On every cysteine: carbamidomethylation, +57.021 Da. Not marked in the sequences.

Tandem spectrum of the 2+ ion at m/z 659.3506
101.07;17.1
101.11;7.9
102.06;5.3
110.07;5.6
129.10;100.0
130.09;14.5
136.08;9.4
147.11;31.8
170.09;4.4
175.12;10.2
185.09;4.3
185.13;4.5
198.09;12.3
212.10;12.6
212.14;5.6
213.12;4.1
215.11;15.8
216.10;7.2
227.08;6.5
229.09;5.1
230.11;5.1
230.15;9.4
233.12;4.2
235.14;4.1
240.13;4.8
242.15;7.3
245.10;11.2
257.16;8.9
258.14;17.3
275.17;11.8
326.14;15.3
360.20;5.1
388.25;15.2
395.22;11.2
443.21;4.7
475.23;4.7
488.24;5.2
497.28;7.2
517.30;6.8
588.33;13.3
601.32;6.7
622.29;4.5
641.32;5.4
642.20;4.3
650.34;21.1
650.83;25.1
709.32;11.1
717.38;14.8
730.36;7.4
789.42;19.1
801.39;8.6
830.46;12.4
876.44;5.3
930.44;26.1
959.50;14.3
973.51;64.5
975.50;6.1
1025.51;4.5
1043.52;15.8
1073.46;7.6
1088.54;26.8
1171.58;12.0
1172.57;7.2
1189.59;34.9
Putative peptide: KTEELEAELQK
Est. probability: 99%
Modified residues: none | Theoretical neutral mass: 1316.6824 Da | Explained intensity: 64%
Matched peaks: 101.07: imm. Q; 101.11: a(1)+; 102.06: imm. E; 129.10: y(1)-H2O+; 130.09: y(1)-NH3+; 147.11: y(1)+; 212.14: b(2)-H2O+; 213.12: b(2)-NH3+; 230.15: b(2)+; 242.15: LQ internal; 257.16: y(2)-H2O+; 258.14: y(2)-NH3+; 275.17: y(2)+; 388.25: y(3)+; 443.21: ELEA internal; 488.24: b(4)+; 517.30: y(4)+; 588.33: y(5)+; 601.32: b(5)+; 650.34: precursor-H2O++; 650.83: precursor-NH3++; 717.38: y(6)+; 730.36: b(6)+; 801.39: b(7)+; 830.46: y(7)+; 930.44: b(8)+; 959.50: y(8)+; 1025.51: b(9)-H2O+; 1043.52: b(9)+; 1088.54: y(9)+; 1171.58: b(10)+; 1172.57: y(10)-NH3+; 1189.59: y(10)+

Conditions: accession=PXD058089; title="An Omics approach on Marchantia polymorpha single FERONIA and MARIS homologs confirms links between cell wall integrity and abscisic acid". Organism: Marchantia polymorpha. Sample details: run type: fraction series; material: thallus with rhizoids; pooled conditions: Tak-1, Tak-2, Mpfer-1, Mpmri-1; extract: strong cation exchange fractionation; fraction: SCX fraction 6. Digestion protease: trypsin. Mass spectrometer: Q Exactive Plus. Fragmentation method: HCD.